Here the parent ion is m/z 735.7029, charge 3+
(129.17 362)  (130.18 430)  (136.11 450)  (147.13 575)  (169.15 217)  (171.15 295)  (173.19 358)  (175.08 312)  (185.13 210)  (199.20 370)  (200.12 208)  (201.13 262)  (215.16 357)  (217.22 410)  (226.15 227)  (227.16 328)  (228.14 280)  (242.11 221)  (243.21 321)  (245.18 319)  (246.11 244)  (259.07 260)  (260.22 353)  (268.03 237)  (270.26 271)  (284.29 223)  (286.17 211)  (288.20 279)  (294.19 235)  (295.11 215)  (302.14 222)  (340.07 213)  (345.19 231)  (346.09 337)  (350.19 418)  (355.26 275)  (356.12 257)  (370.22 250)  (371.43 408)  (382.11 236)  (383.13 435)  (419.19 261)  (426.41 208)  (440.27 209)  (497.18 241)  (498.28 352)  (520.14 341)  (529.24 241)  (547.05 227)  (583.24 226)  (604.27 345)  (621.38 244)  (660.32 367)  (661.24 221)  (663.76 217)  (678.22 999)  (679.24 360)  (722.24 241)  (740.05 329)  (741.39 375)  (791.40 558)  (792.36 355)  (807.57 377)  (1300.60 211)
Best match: KVT[Phospho]DPSVAKSMM[Oxidation]ACLLSSLK
Estimated probability: 50%
Not ruled out: KVT[Phospho]DPSVAKSM[Oxidation]MACLLSSLK, 40%; KVTDPS[Phospho]VAKSM[Oxidation]MACLLSSLK, 5%
Peak annotations, taking the likeliest candidate: 147.13 = y1 +K, 260.22 = y2 +L, 660.32 = y6, 621.38 = b5, 807.57 = b7 +SV, 722.24 = b13²⁺, 129.17 = y1-H2O, 242.11 = y2-H2O, 498.28 = b10-H3PO4²⁺, 529.24 = y15³⁺ or y5-H2O

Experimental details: Organism: Mus musculus. Instrument of acquisition: Orbitrap Fusion Lumos. Expect fragment mass errors of up to 0.5 m/z.